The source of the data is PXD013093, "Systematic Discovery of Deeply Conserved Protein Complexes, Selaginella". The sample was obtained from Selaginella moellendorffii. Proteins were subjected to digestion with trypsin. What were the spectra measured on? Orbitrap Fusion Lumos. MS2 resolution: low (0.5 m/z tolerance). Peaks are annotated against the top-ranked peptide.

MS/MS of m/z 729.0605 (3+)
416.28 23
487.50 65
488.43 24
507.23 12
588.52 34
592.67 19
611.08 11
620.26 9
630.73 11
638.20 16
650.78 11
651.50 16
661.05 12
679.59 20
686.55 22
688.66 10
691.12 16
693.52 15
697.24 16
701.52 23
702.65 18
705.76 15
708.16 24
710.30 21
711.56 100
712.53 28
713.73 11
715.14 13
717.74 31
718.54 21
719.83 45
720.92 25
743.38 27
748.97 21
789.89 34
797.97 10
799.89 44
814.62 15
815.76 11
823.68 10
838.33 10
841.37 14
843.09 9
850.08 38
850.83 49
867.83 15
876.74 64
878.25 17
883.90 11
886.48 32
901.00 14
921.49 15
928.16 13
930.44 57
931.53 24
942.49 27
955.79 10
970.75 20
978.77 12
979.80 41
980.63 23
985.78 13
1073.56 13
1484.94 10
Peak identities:
416.28,y(3)
487.50,y(4)
588.52,y(5)
701.52,y(6)
814.62,y(7)
886.48,y(16)²⁺
930.44,y(17)²⁺
979.80,y(18)²⁺
650.78,b(12)²⁺
686.55,b(13)²⁺
1484.94,b(14)
799.89,b(15)²⁺
850.08,b(16)²⁺
942.49,b(18)²⁺
876.74,b(17)-H2O²⁺
488.43,y(4) 13C
Proposed peptide: NLVSEETAEEVVALLTAIQR (0.90)
Modifications: none
Monoisotopic mass: 2184.1638 Da
Matched intensity: 36%
Backbone bonds with an ion: 10 of 19
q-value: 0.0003
Measured neutral mass: 2184.160 Da